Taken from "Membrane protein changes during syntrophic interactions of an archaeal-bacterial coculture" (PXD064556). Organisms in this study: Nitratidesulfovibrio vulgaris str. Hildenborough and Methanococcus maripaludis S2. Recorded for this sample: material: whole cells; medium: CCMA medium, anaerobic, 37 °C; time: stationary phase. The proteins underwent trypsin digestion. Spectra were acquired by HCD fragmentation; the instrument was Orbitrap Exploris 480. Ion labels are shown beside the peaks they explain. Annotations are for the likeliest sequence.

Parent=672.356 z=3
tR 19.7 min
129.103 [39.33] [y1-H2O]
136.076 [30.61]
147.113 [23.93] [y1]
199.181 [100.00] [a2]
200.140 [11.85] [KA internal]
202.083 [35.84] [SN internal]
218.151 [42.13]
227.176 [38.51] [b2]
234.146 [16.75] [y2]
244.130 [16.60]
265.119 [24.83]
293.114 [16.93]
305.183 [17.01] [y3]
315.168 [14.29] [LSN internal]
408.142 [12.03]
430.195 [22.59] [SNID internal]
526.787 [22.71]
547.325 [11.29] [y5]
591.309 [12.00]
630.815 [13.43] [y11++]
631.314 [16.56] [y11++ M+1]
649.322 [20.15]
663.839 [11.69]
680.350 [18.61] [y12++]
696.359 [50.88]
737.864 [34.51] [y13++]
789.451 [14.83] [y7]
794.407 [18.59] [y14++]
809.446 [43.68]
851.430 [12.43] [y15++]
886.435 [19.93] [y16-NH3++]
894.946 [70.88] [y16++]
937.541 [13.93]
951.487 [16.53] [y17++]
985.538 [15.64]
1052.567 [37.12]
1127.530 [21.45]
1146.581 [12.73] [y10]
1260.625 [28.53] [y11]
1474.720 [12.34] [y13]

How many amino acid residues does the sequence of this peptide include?
The peptide is 18 residues long.

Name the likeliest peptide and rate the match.
ILSNIDVNNNEELNKASK
Reliability: 99%
Next best: n/a
Probably co-isolated: YEDKISLYDAK/2 at m/z 672.84, with y2 218.151, b2 293.114, b3 408.142, b5 649.322, y6 696.359, y7 809.446, y8 937.541, y9 1052.567, b9 1127.530